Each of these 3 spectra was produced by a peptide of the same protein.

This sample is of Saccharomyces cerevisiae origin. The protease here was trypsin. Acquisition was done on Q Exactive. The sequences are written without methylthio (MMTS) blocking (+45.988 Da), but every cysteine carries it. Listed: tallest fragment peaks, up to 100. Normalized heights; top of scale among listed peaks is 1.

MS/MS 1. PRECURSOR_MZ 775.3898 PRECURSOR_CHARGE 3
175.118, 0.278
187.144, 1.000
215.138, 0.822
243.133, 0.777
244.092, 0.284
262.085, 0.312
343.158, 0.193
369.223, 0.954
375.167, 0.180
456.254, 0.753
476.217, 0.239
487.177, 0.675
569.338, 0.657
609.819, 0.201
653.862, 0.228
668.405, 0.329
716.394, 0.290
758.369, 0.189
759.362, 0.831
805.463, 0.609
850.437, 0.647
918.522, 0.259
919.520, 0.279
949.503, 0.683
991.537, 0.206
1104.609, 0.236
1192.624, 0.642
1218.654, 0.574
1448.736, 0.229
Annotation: 175.118 (y1 +R), 369.223 (y3 +PP), 456.254 (y4 +S), 569.338 (y5 +L), 668.405 (y6 +V), 805.463 (y7 +H), 1218.654 (y11), 1448.736 (y13 +TE), 215.138 (b2 +TI), 476.217 (b4 +M[Oxidation]N), 187.144 (a2), 244.092 (int(EN)), 262.085 (int(M[Oxidation]N)), 343.158 (int(NID)), 375.167 (int(IM[Oxidation]N))
Candidates: {"TIM[Oxidation]NIDATTEGENLHVLSPPR": 0.99}

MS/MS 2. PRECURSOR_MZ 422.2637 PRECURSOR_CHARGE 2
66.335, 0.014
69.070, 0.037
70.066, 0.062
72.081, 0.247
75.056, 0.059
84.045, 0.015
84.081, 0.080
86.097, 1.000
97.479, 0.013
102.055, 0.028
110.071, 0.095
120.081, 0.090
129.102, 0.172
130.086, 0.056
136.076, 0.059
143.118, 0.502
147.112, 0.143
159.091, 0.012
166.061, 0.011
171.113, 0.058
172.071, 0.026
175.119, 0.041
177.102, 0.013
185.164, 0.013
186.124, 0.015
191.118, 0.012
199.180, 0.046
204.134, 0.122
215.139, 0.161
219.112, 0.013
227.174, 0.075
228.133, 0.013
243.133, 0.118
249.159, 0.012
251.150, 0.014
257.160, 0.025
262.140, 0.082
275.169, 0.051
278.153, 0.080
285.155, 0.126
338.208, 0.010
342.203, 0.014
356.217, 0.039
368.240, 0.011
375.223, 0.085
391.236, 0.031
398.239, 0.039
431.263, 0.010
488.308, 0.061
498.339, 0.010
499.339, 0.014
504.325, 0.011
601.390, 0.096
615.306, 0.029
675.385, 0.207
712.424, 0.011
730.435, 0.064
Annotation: 147.112 (y1 +K), 262.140 (y2 +D), 375.223 (y3 +L), 488.308 (y4 +L), 601.390 (y5 +I), 730.435 (y6 +E), 243.133 (b2 +IE), 356.217 (b3 +I), 129.102 (y1-H2O), 130.086 (y1-NH3), 712.424 (y6-H2O), 338.208 (b3-H2O), 215.139 (a2), 199.180 (int(IL-CO)), 227.174 (int(IL)), 342.203 (int(LLD)), 84.045 (imm E-H2O), 84.081 (imm K-NH3), 86.097 (imm L/I), 102.055 (imm E)
Candidates: {"IEILLDK": 0.99}

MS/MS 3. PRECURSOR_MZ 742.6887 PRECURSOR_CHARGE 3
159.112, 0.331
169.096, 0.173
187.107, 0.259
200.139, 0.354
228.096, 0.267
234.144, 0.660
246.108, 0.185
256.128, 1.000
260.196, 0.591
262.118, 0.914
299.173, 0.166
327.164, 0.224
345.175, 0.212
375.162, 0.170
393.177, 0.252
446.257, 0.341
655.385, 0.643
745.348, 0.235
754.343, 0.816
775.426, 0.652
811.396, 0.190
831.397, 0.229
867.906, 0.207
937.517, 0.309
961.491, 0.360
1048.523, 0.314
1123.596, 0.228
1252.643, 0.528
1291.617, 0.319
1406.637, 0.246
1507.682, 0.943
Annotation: 260.196 (y2 +IK), 446.257 (y4 +GE), 775.426 (y8), 961.491 (y10 +GE), 1048.523 (y11 +S), 1291.617 (y13 +EN), 1406.637 (y14 +D), 1507.682 (y15 +T), 754.343 (y15(2+)), 867.906 (y17(2+) +NI), 187.107 (b2 +VS), 345.175 (b4 +SA), 169.096 (b2-H2O), 256.128 (b3-H2O), 327.164 (b4-H2O), 159.112 (a2), 228.096 (int(SSA-H2O)), 246.108 (int(SSA)), 262.118 (int(FN)), 393.177 (int(SSAF))
Candidates: {"VSSAFNITDENSGESGGKGEIK": 0.99}

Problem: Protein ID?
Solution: Intermembrane lipid transfer protein VPS13 (VPS13, Q07878).